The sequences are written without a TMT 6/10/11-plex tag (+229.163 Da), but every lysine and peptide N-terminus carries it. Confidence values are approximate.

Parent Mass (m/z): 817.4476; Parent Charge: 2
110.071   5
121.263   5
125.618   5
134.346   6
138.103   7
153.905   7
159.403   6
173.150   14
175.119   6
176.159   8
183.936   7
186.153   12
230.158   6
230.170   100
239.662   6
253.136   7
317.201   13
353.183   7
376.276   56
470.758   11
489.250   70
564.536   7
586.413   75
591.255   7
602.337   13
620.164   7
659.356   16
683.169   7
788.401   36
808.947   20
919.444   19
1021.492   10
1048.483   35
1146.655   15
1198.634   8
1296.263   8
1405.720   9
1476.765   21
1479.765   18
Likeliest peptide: SGDLGEMEPLK (very high)
Modifications: only the fixed ones; Monoisotopic mass: 1632.8799 Da; Precursor error: +0.5 ppm; Share of listed intensity explained: 63%; Cleavages seen: 8 of 10; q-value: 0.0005; Observed mass: 1632.881 Da; Stretches of unproven order: G2-D3, P9-L10
Marked peaks:
230.17,intact tag
317.20,b1
376.28,y1
489.25,b3
586.41,y3
602.34,b4
659.36,b5
788.40,b6
919.44,b7
1048.48,b8

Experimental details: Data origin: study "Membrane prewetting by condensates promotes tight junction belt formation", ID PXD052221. The sample was prepared from Canis lupus familiaris. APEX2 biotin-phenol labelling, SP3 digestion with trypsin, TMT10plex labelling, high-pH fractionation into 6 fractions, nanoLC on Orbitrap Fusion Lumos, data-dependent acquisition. Conditions of this sample: strain: MDCK-II. The proteins had been digested by trypsin. Tandem mass spectra were obtained on Orbitrap Fusion Lumos.